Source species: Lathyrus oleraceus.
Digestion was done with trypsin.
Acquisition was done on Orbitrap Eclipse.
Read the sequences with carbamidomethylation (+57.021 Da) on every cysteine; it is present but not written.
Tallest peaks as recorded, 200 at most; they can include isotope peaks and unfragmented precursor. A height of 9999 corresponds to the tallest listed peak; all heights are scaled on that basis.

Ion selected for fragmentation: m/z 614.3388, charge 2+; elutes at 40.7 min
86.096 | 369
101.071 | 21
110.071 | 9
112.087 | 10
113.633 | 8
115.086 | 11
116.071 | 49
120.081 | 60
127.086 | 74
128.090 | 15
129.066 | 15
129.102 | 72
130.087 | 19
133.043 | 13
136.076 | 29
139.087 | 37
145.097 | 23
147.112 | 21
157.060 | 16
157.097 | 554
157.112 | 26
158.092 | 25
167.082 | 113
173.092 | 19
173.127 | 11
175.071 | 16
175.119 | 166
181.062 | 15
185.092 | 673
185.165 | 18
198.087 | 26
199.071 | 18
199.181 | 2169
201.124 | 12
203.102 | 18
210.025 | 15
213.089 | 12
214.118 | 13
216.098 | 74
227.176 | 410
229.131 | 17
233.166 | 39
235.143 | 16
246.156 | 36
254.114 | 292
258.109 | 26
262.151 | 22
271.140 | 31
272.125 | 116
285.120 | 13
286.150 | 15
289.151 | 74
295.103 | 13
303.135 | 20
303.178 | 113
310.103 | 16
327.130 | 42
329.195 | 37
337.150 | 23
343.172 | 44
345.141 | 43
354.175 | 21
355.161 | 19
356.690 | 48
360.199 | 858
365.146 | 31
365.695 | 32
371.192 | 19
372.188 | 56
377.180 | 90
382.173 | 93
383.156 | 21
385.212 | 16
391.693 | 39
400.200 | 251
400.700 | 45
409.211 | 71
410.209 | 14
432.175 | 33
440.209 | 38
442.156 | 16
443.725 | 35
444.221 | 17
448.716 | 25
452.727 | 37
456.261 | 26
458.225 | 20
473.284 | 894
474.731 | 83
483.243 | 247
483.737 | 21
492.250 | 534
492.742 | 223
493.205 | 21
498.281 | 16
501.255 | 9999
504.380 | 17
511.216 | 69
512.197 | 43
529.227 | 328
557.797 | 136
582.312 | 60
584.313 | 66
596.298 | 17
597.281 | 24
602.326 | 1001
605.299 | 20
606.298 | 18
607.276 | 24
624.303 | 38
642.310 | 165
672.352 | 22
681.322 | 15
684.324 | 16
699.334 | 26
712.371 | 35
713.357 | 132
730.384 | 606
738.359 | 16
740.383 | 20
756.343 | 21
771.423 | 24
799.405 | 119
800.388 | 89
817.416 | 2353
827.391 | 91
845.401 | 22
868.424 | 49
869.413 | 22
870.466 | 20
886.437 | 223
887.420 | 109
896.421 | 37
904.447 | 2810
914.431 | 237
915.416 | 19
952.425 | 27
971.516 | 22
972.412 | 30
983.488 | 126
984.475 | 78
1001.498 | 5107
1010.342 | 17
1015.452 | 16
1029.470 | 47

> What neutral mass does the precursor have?
In daltons, 1226.663, from (m/z − 1.00728) × 2.

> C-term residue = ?
Arginine (R)

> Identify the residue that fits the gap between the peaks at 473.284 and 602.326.
The two peaks differ by 129.042; this matches glutamate (E), residue mass 129.043.

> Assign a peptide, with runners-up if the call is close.
LIPSSQELGGAR [high, 99%]

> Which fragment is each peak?
y10^2+ 501.255, y10 1001.498, y9 904.447, y8 817.416, a2 199.181, y6 602.326, y5 473.284, y4 360.199, internal PS 185.092, y7 730.384, internal PS-28 157.097, y10-18^2+ 492.250, b2 227.176, imm. L/I 86.096, internal PSSQE 529.227, internal PSS-18 254.114, y10-17^2+ 492.742, y9-18 886.437, y1 175.119, internal PSSQEL 642.310, y11^2+ 557.797, y7-17 713.357, y10-18 983.488, y8-18 799.405, internal PSS 272.125, internal PS-18 167.082, y3 303.178, y9-17 887.420, y8-17 800.388, y10-17 984.475, internal SQ 216.098, y8^2+ 409.211, y6-18 584.313, y7-18^2+ 356.690, y4-17 343.172, internal SQE 345.141, internal SQE-18 327.130, y9^2+ 452.727, y2 246.156, y9-18^2+ 443.725, y7-18 712.371, internal SSQE 432.175, y7^2+ 365.695, y5-17 456.261, internal QE 258.109, internal SQ-18 198.087, y1-17 158.092, imm. Q 101.071, internal SQEL 458.225, internal QEL 371.192, y2-17 229.131, internal IPSS 385.212, internal SS-18 157.060, internal SS 175.071, internal GA 129.066, y3-17 286.150, imm. R-17 112.087

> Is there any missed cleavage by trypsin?
None.

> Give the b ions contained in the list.
b2.